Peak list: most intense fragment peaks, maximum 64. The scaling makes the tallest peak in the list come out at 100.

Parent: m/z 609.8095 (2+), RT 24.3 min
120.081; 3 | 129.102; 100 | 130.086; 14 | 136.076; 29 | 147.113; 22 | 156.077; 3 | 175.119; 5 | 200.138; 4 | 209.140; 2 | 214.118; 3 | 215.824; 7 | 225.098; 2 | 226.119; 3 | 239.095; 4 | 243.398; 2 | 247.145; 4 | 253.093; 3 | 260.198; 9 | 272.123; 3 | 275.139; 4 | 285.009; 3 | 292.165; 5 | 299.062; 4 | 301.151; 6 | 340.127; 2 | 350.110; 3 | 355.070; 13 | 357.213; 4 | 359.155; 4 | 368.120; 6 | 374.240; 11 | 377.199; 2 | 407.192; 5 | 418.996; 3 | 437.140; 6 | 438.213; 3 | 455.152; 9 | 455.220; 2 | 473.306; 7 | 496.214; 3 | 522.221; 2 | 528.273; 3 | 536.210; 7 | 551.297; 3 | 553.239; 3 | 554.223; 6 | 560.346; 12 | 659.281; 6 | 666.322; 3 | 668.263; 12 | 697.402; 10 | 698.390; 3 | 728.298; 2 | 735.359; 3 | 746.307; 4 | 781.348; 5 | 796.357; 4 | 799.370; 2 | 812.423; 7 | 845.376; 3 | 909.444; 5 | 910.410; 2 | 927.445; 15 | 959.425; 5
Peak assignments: {"y1-H2O": 129.102, "Imm-Y": 136.076, "y1": 147.113, "y8": 927.445, "y1-NH3": 130.086, "y5": 560.346, "y3": 374.240, "y6": 697.402, "y2": 260.198, "int DDHS": 455.152, "y7": 812.423, "y4": 473.306, "int SVN": 301.151, "int DDH": 368.120, "b5": 659.281, "b2": 292.165, "b8": 959.425, "y8-H2O": 909.444, "b3": 407.192, "b2-NH3": 275.139, "y3-NH3": 357.213, "b6": 746.307, "int KDD": 359.155, "b7": 845.376, "int KDDH": 496.214, "y9++": 528.273, "int VN": 214.118, "int DH": 253.093, "int HSVN": 438.213, "int DHS": 340.127, "b6-H2O": 728.298, "y8-NH3": 910.410, "y8-H2O++": 455.220, "b4": 522.221, "int HS": 225.098}
Sequences that fit:
1. YKDDHSVNLK (confident, 99%)
Formula: C53H83N15O18

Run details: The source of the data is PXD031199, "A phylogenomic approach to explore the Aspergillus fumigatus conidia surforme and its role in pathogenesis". Conditions of this sample: material: conidial surface peptides (trypsin shaving); medium: potato dextrose agar. The protease used was trypsin. Instrument used: Q Exactive HF.